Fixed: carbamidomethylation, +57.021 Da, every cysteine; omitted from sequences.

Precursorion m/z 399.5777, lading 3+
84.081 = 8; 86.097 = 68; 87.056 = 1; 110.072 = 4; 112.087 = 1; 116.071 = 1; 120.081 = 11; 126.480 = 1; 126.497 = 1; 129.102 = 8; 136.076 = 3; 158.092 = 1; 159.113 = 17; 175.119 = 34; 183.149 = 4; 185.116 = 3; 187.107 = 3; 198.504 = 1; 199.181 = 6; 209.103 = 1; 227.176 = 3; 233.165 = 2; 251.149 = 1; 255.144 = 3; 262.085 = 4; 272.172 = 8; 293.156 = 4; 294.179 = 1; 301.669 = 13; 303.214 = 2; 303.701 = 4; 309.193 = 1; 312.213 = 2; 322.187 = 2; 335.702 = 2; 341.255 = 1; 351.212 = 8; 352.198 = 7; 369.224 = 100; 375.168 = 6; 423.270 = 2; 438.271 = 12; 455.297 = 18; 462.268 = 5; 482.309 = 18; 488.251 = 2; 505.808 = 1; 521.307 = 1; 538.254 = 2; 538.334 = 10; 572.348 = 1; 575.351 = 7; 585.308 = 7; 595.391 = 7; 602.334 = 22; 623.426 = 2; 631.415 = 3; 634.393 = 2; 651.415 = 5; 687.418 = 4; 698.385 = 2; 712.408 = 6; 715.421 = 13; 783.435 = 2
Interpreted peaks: 175.119 is y1 +R | 272.172 is y2 +P | 369.224 is y3 +P | 185.116 is y3^2 | 482.309 is y4 +L | 595.391 is y5 +L | 341.255 is b3 +KVL | 455.297 is b4 +N | 602.334 is b5 +M[Oxidation] | 301.669 is b5^2 | 715.421 is b6 +L | 158.092 is y1-17 | 255.144 is y2-17 | 351.212 is y3-18 | 352.198 is y3-17 | 438.271 is b4-17 | 538.334 is b5-64 | 585.308 is b5-17 | 293.156 is b5-17^2 | 651.415 is b6-64 | 698.385 is b6-17 | 687.418 is a6 | 199.181 is int LL-28 | 227.176 is int LL | 262.085 is int NM[Oxidation] | 375.168 is int LNM[Oxidation] | 488.251 is int LNM[Oxidation]L | 84.081 is imm K-17 | 86.097 is imm L/I | 87.056 is imm N | 112.087 is imm R-17
Match: KVLNM[Oxidation]LLPPR 99%
Modified residues: oxidation on M5 | Formula: C54H97N15O13S | Calculated mass: 1195.7111 Da | Error: +0.1 ppm | Explained intensity: 79% | Residues whose order the peaks leave open: K1-L3

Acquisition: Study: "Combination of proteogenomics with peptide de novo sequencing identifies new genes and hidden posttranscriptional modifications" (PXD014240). Organism(s): Sordaria macrospora. Conditions of this sample: strain: R19027 (wild type); genotype: wild type; genome: PRJNA391581; material: mycelium; time: 7 days; medium: BMM liquid medium; method: trypsin digestion, pH 8. The enzyme used for digestion was trypsin.